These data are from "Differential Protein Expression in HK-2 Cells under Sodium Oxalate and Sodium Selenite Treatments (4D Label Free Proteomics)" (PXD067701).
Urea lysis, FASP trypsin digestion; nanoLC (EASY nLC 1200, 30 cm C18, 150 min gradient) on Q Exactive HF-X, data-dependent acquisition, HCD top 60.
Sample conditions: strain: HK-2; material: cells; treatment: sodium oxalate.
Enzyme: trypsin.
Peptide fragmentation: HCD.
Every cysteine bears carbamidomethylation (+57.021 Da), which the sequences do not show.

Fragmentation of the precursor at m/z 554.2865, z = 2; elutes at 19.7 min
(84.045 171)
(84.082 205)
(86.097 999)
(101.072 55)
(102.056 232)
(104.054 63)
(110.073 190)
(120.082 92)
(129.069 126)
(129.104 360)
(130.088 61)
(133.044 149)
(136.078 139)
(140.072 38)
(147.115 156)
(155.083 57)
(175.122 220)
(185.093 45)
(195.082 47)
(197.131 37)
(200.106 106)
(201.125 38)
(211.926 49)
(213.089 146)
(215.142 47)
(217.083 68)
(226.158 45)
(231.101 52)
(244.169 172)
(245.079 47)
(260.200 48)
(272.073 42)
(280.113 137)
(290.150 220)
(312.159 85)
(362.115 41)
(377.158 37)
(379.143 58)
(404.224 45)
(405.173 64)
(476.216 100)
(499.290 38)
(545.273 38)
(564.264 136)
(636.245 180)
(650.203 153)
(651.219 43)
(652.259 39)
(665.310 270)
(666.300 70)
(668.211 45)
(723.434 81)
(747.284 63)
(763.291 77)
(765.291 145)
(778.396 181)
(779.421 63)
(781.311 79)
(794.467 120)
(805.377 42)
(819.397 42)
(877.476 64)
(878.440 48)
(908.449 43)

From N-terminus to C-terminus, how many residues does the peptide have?
It contains 10 residues.

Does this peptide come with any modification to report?
None to report.

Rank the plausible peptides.
ETVLTCATGR (0.99)

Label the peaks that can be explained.
mz,ion
84.045,imm(E-H2O)
86.097,imm(L/I)
102.056,a1
133.044,imm(C(cam))
175.122,y1
213.089,b2-H2O
231.101,b2
312.159,b3-H2O
404.224,y4
545.273,precursor-H2O 2+
564.264,y5
665.310,y6
778.396,y7
877.476,y8

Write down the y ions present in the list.
y1, y4, y5, y6, y7 and y8.

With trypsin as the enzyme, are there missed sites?
None.